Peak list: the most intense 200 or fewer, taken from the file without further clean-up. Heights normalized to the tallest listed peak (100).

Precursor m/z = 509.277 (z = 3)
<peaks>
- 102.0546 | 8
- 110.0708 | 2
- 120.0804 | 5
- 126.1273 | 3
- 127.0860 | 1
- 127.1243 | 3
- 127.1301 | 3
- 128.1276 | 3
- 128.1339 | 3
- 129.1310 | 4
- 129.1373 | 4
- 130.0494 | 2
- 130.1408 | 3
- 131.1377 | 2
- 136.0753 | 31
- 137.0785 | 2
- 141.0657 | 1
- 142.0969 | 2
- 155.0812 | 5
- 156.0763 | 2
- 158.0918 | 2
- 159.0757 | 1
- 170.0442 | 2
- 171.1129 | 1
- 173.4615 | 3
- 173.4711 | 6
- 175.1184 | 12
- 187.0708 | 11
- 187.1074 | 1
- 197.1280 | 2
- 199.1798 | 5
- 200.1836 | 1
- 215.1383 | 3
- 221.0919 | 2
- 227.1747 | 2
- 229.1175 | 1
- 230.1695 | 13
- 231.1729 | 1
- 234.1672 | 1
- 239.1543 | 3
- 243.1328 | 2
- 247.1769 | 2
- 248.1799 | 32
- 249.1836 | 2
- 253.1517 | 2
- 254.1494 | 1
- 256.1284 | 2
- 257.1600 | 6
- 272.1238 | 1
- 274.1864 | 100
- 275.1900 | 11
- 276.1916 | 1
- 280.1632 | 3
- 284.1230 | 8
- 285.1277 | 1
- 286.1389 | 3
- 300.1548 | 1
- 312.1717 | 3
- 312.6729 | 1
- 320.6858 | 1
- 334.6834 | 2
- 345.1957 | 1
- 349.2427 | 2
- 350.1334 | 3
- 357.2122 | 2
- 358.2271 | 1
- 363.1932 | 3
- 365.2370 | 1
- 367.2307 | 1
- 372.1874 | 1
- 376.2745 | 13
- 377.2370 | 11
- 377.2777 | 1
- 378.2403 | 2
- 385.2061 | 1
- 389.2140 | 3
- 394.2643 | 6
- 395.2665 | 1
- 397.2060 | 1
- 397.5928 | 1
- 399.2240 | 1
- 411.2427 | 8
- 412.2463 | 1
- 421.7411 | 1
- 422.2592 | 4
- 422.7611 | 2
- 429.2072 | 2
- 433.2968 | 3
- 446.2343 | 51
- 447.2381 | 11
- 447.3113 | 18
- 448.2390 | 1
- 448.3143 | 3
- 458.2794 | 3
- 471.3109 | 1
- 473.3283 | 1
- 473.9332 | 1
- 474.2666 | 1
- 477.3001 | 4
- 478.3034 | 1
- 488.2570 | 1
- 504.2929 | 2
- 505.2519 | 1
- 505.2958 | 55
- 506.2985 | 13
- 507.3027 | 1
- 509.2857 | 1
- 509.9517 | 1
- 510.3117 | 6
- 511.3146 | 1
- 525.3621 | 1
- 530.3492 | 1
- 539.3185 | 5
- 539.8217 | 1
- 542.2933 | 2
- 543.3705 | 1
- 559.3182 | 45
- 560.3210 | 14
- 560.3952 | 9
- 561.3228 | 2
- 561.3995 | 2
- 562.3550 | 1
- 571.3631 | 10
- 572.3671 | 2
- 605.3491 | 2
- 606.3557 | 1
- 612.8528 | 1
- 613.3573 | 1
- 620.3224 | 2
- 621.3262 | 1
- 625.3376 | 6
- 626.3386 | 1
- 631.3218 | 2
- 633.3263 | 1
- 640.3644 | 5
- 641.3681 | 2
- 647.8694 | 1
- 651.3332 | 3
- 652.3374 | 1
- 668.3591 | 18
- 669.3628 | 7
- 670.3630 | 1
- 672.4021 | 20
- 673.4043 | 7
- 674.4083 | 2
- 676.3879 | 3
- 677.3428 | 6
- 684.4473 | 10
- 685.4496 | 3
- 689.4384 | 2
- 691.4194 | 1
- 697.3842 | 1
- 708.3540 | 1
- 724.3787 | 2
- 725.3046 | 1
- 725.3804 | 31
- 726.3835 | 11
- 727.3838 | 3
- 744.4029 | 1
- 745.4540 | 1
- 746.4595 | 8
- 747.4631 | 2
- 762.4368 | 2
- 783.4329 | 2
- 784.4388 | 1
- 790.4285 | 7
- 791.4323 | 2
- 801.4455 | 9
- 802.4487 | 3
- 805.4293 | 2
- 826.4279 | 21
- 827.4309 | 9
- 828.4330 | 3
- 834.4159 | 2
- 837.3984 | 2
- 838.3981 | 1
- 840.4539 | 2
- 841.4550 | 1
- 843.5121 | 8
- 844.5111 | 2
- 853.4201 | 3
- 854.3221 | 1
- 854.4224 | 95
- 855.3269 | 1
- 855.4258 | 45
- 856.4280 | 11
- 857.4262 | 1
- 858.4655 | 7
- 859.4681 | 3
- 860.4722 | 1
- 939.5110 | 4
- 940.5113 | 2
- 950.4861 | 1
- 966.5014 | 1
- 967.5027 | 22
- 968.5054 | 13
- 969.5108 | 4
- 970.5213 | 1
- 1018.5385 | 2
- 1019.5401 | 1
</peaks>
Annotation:
175.1184	y1
274.1864	y2
389.2140	y3
446.2343	y4
559.3182	y5
280.1632	y5++
672.4021	y6
801.4455	y7
858.4655	y8
377.2370	b1
505.2958	b2
668.3591	b3
725.3804	b4
854.4224	b5
967.5027	b6
158.0918	y1-NH3
257.1600	y2-NH3
372.1874	y3-NH3
429.2072	y4-NH3
542.2933	y5-NH3
783.4329	y7-H2O
840.4539	y8-H2O
651.3332	b3-NH3
708.3540	b4-NH3
837.3984	b5-NH3
950.4861	b6-NH3
349.2427	a1
477.3001	a2
640.3644	a3
697.3842	a4
826.4279	a5
939.5110	a6
159.0757	internal-GE-CO
171.1129	internal-LG
187.0708	internal-GE
199.1798	internal-LL-CO
215.1383	internal-EL-CO
221.0919	internal-YG
227.1747	internal-LL
243.1328	internal-EL
272.1238	internal-GDV
286.1389	internal-LGD
300.1548	internal-GEL
350.1334	internal-YGE
385.2061	internal-LGDV
399.2240	internal-LLGD
102.0546	imm. E
120.0804	imm. F
136.0753	imm. Y
230.1695	whole tag
126.1273	reporter ion
127.1243	reporter ion
127.1301	reporter ion
128.1276	reporter ion
128.1339	reporter ion
129.1310	reporter ion
129.1373	reporter ion
130.1408	reporter ion
131.1377	reporter ion
137.0785	imm. Y 13C
200.1836	internal-LL-CO 13C
231.1729	whole tag 13C
275.1900	y2 13C
276.1916	y2 13C2
378.2403	b1 13C
447.2381	y4 13C
448.2390	y4 13C2
478.3034	a2 13C
506.2985	b2 13C
507.3027	b2 13C2
560.3210	y5 13C
561.3228	y5 13C2
641.3681	a3 13C
652.3374	b3-NH3 13C
669.3628	b3 13C
670.3630	b3 13C2
673.4043	y6 13C
674.4083	y6 13C2
726.3835	b4 13C
727.3838	b4 13C2
784.4388	y7-H2O 13C
802.4487	y7 13C
827.4309	a5 13C
828.4330	a5 13C2
838.3981	b5-NH3 13C
841.4550	y8-H2O 13C
855.4258	b5 13C
856.4280	b5 13C2
857.4262	b5 13C3
859.4681	y8 13C
860.4722	y8 13C2
940.5113	a6 13C
968.5054	b6 13C
969.5108	b6 13C2
970.5213	b6 13C3
Candidates, best first:
- [TMT6plex]-FQYGELLGDVR	very strong, 99%
Modified residues: a TMT 6/10/11-plex tag on the N-terminus | Explained intensity: 73% | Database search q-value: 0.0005 | Protein match: Uncharacterized protein (CTHT_0058440, G0SCU3) | Residues the ladder does not order: none

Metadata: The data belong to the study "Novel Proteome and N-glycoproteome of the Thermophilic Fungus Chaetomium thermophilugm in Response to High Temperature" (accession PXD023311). Species sampled: Thermochaetoides thermophila. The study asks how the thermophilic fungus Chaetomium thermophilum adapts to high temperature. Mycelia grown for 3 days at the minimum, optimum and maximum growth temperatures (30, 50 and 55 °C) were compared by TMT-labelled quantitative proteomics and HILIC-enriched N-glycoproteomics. Experimental condition: strain: CGMCC 3.17990; material: mycelium; medium: CCM medium; time: 3 days growth; temperature: 30, 50 and 55 °C mixed in one TMT set; fraction: 5. Digestion enzyme: trypsin. The measurements used Q Exactive Plus as the mass spectrometer and HCD for fragmentation.